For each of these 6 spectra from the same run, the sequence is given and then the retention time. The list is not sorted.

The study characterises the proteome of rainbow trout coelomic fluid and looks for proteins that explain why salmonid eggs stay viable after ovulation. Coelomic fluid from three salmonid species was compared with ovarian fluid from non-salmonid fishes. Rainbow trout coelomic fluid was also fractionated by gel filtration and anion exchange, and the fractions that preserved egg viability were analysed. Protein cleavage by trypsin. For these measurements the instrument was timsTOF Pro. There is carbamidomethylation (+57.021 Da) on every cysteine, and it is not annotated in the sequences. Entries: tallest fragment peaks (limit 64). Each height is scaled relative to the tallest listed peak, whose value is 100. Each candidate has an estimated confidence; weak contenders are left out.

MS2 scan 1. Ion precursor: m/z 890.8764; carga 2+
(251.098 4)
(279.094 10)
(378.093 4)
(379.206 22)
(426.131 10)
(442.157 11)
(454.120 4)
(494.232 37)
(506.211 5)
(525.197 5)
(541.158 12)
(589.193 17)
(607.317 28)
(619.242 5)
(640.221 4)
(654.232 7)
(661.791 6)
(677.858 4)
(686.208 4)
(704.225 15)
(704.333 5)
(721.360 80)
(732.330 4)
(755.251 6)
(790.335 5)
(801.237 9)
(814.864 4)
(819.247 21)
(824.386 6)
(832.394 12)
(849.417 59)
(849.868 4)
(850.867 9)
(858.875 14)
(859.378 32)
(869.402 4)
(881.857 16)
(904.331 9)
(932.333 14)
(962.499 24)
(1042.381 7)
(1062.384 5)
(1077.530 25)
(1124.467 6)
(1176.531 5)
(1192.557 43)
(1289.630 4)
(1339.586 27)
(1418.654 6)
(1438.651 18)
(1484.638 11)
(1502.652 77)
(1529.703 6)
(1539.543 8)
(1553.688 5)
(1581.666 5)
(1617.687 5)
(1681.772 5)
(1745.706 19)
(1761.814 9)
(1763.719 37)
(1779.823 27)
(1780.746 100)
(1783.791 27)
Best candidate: YDYM[Oxidation]DDLQNLDGFR, probability 99%
Interpreted peaks: 379.206 [y3], 494.232 [y4], 607.317 [y5], 721.360 [y6], 849.417 [y7], 962.499 [y8], 1077.530 [y9], 1192.557 [y10], 1339.586 [y11], 1502.652 [y12], 1617.687 [y13], 279.094 [b2], 442.157 [b3], 589.193 [b4], 704.225 [b5], 819.247 [b6], 932.333 [b7], 704.333 [y6-NH3], 832.394 [y7-NH3], 661.791 [y11-NH3^2], 1438.651 [y12-CH4SO], 1484.638 [y12-H2O], 1553.688 [y13-CH4SO], 525.197 [b4-CH4SO], 640.221 [b5-CH4SO], 686.208 [b5-H2O], 755.251 [b6-CH4SO], 801.237 [b6-H2O], 1042.381 [b8-H2O], 251.098 [a2], 904.331 [a7], 858.875 [prec-CH4SO^2], 881.857 [prec-H2O^2], 1780.746 [prec], 378.093 [int M[Oxidation]DD], 426.131 [int DYM[Oxidation]], 541.158 [int DYM[Oxidation]D]
Elution time: 70.1 minutes

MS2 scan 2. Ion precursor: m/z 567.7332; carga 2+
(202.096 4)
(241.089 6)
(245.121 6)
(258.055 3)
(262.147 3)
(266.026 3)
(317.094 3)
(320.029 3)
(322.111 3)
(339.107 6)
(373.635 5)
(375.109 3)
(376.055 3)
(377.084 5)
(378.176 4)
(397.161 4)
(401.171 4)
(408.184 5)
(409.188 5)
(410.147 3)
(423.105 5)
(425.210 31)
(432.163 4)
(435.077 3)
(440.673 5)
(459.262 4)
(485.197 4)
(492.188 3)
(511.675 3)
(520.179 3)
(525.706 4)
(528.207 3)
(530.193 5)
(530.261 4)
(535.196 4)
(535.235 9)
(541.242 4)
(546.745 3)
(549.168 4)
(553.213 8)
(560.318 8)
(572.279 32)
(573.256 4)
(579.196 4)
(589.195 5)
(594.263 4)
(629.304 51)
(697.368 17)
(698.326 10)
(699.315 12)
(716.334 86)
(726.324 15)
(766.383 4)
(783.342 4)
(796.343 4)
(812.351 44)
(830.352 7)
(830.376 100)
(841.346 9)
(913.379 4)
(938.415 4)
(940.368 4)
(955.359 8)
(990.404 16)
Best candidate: SGCNSGFYSR, probability 99%
Interpreted peaks: 262.147 [y2], 425.210 [y3], 572.279 [y4], 629.304 [y5], 716.334 [y6], 830.376 [y7], 990.404 [y8], 245.121 [y2-NH3], 408.184 [y3-NH3], 698.326 [y6-H2O], 699.315 [y6-NH3], 812.351 [y7-H2O]
Elution time: 11.0 minutes

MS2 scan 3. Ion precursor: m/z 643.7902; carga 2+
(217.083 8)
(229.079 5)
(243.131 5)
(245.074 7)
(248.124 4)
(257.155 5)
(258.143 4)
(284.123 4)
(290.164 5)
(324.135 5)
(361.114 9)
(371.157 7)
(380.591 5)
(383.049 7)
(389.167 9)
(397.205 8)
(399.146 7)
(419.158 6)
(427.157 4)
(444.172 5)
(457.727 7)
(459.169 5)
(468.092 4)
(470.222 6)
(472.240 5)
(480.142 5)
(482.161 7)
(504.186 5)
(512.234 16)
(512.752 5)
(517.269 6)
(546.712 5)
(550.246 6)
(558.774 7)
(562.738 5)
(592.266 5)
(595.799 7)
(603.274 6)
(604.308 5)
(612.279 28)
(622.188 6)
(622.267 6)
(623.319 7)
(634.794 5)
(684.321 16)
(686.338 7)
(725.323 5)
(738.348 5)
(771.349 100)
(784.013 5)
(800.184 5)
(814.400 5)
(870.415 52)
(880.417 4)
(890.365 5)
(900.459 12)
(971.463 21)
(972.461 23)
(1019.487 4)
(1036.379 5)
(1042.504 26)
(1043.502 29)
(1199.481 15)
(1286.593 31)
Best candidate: DEATVSATDSYK, probability 99%
Interpreted peaks: 397.205 [y3], 512.234 [y4], 684.321 [y6], 771.349 [y7], 870.415 [y8], 971.463 [y9], 1042.504 [y10], 245.074 [b2], 603.274 [b6], 890.365 [b9], 512.752 [y10-H2O^2], 399.146 [b4-H2O], 217.083 [a2], 634.794 [prec-H2O^2], 258.143 [int VSA], 972.461 [y9 isotope], 1043.502 [y10 isotope]
Elution time: 21.5 minutes

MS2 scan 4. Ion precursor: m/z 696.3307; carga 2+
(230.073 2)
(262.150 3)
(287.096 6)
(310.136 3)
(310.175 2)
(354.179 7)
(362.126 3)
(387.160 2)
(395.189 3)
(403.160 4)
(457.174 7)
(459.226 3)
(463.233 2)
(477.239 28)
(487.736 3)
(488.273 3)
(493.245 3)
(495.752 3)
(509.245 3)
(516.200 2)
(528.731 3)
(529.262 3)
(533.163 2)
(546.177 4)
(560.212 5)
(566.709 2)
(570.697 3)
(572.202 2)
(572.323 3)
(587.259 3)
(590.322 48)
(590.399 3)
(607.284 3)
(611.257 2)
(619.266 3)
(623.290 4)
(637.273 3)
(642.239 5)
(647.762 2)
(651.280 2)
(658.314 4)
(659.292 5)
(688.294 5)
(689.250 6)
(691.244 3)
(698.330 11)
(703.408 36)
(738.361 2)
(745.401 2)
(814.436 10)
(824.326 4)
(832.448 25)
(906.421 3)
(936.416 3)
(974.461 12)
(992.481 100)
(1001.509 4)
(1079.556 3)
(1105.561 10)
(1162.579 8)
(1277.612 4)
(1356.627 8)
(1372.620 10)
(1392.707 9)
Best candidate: NDGLCEIITNSR, probability 99%
Interpreted peaks: 262.150 [y2], 477.239 [y4], 590.322 [y5], 703.408 [y6], 832.448 [y7], 992.481 [y8], 1105.561 [y9], 1162.579 [y10], 1277.612 [y11], 230.073 [b2], 287.096 [b3], 560.212 [b5], 689.250 [b6], 459.226 [y4-H2O], 572.323 [y5-H2O], 814.436 [y7-H2O], 974.461 [y8-H2O], 487.736 [y8-H2O^2], 403.160 [int LCE]
Elution time: 49.6 minutes

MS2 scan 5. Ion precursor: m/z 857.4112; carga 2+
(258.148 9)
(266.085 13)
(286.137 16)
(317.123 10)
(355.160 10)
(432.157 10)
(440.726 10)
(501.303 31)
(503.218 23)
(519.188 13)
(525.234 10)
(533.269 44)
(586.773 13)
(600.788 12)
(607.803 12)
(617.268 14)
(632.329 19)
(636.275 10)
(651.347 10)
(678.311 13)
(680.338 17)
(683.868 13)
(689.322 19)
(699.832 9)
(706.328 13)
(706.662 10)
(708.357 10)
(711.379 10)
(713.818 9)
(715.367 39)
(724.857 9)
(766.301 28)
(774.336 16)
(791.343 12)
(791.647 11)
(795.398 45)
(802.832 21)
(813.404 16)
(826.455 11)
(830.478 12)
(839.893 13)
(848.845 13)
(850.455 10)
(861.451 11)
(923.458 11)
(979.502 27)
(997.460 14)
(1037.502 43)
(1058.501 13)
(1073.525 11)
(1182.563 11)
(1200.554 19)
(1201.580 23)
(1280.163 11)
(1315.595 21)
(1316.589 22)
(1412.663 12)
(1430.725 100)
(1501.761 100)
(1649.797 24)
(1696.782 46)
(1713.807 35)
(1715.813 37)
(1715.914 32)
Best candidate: DGILDYNQYVEWAK, probability 99%
Interpreted peaks: 533.269 [y4], 632.329 [y5], 795.398 [y6], 923.458 [y7], 1037.502 [y8], 1200.554 [y9], 600.788 [y9^2], 1315.595 [y10], 286.137 [b3], 791.343 [b7], 1182.563 [y9-H2O], 706.328 [y11-NH3^2], 774.336 [b7-NH3], 258.148 [a3], 1713.807 [prec], 1316.589 [y10 isotope]
Elution time: 83.1 minutes

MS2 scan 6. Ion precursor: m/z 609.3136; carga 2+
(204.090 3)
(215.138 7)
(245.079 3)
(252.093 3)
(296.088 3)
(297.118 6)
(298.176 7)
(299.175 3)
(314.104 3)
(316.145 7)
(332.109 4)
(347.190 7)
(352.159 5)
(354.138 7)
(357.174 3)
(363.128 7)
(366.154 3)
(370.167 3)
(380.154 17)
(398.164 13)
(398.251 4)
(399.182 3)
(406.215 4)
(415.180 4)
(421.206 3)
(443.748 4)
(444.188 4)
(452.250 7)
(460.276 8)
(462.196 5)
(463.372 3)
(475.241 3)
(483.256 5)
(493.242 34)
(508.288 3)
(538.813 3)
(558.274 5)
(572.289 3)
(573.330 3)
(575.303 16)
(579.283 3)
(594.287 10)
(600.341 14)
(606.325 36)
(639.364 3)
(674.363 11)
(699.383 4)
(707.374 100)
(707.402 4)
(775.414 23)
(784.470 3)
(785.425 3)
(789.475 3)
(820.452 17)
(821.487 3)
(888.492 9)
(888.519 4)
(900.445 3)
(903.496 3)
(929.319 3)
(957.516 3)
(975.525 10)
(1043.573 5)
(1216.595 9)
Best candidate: [Gln->pyro-Glu]-QGQTITLSCVK, probability 99%
Interpreted peaks: 406.215 [y3], 493.242 [y4], 606.325 [y5], 707.374 [y6], 820.452 [y7], 297.118 [b3], 398.164 [b4], 903.496 [y8-H2O], 452.250 [y8-H2O^2], 380.154 [b4-H2O], 594.287 [b6-H2O], 370.167 [a4], 215.138 [int TI], 462.196 [int TLSC]
Likely also present: DESLTVDIEAK, 2+, precursor 610.31. Ions: 332.109 [b3], 347.190 [y3], 460.276 [y4], 575.303 [y5], 775.414 [y7], 975.525 [y9]
Elution time: 51.4 minutes